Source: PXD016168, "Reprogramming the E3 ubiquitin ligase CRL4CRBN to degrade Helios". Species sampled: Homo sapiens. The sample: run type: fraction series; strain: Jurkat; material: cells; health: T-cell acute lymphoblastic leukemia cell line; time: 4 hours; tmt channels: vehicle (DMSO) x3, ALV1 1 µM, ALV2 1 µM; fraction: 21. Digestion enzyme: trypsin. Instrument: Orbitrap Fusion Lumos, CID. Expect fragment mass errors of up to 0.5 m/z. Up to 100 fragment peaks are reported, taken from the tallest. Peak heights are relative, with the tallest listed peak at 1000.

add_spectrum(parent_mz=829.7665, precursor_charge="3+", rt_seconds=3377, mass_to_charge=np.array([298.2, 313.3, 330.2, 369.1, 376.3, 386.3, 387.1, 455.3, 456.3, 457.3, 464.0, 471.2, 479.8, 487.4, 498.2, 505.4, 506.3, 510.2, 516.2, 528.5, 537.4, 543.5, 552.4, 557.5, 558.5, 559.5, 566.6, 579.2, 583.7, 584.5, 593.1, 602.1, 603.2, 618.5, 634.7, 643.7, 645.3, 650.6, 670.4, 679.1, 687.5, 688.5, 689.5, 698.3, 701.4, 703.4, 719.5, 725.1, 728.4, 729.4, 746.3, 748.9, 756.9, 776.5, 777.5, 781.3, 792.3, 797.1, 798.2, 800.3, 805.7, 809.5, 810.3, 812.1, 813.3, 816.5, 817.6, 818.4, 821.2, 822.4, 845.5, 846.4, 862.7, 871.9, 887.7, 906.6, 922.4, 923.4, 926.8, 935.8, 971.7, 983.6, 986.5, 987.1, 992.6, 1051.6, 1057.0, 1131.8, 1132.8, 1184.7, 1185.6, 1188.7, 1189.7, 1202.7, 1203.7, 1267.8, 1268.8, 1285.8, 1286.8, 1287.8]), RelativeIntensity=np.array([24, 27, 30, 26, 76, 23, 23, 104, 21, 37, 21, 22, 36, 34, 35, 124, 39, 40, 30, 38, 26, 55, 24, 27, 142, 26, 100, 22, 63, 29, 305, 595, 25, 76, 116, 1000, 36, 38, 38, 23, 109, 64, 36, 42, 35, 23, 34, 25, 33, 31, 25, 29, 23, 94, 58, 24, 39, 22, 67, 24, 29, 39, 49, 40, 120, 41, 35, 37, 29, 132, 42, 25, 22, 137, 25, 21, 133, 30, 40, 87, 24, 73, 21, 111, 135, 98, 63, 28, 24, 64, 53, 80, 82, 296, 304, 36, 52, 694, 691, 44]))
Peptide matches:
1. EDAAEETVK[+229.1629]PGPEEGTLEK[+229.1629] (confidence 99%)
Theoretical neutral mass: 2486.2794 Da
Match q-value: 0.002
Protein's organism: Homo sapiens
Precursor neutral mass: 2486.278 Da
Residues the ladder does not order: E1-A4, P12-E14
Interpreted peaks: b3-H2O+ = 298.2, y1+ = 376.3, b4+ = 387.1, y2-H2O+ = 487.4, b5-H2O+ = 498.2, y2+ = 505.4, y2+ 13C = 506.3, b5+ = 516.2, y8++ = 566.6, b9-H2O++ = 593.1, b9++ = 602.1, y3+ = 618.5, y10++ = 643.7, b6+ = 645.3, y4+ = 719.5, b7-H2O+ = 728.4, b7+ = 746.3, y5+ = 776.5, y5+ 13C = 777.5, y11-H2O++ = 813.3, y11++ = 822.4, b8+ = 845.5, b8+ 13C = 846.4, y12++ = 871.9, y13++ = 922.4, b16++ = 935.8, y9+ = 1188.7, b9+ = 1202.7, y10+ = 1285.8, y10+ 13C = 1286.8